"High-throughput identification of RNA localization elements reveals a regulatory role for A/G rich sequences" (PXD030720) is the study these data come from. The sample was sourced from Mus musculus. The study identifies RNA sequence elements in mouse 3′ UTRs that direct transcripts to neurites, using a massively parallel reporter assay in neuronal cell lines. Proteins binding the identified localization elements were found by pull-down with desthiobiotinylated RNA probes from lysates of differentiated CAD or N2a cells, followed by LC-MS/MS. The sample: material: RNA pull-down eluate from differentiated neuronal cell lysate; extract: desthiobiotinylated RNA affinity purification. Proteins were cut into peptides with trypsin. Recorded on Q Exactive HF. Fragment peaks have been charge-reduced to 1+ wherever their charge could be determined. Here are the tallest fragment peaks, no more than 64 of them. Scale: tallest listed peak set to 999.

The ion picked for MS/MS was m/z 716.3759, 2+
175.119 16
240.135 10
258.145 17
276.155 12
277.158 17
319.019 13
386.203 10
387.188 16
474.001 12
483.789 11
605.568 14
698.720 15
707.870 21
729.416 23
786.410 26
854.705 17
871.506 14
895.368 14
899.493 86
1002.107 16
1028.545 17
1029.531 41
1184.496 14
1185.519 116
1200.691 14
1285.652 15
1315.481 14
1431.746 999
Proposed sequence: SASRPSSLIEQEK
P(correct): 90%
Alternatives: -
Calculated mass: 1430.7365 Da; Mass error: +0.5 ppm; From protein: A-kinase anchor protein 13 (Akap13, E9Q394); Protein positions: 2525-2537; Protein's organism: Mus musculus; Precursor neutral mass: 1430.737 Da; Stretches of unproven order: S1-L8, E12-K13
Peak assignments: 276.155 is y2, 786.410 is b8, 899.493 is b9, 1028.545 is b10, 258.145 is y2-H2O, 386.203 is y3-H2O, 387.188 is y3-NH3, 1431.746 is parent